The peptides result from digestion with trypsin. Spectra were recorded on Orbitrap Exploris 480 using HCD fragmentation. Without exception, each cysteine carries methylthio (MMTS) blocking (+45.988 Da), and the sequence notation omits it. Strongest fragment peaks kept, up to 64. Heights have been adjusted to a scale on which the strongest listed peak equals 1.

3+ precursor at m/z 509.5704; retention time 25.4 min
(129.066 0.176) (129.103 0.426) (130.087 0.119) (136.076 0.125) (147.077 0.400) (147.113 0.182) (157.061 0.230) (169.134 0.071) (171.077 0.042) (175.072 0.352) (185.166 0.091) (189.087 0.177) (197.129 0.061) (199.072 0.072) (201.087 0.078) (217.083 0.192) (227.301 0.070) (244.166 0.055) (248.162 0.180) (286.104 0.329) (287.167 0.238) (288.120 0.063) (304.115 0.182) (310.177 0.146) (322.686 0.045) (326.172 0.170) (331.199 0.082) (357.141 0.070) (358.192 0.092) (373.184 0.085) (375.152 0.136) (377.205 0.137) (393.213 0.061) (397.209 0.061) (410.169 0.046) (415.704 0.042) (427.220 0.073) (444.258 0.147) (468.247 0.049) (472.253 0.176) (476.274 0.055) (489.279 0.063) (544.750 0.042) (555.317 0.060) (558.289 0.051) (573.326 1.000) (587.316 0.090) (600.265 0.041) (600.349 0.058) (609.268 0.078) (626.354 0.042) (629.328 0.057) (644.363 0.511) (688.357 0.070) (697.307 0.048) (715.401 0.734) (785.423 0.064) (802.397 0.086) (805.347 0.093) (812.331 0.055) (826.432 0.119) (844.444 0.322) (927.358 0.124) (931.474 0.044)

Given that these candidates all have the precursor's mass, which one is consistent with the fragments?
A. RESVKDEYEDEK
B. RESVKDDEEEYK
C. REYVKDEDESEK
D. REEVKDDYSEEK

B.

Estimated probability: 0.99
Peak labels: 129.103 (y1-18); 130.087 (y1-17); 136.076 (imm(Y)); 147.077 (y2-17(2+)); 147.113 (y1); 310.177 (y2); 358.192 (b6(2+)); 373.184 (b3); 415.704 (b7(2+)); 444.258 (a4); 472.253 (b4); 544.750 (b9(2+)); 600.265 (b10-18(2+)); 600.349 (b5); 609.268 (b10(2+)); 697.307 (y5); 812.331 (y6); 927.358 (y7)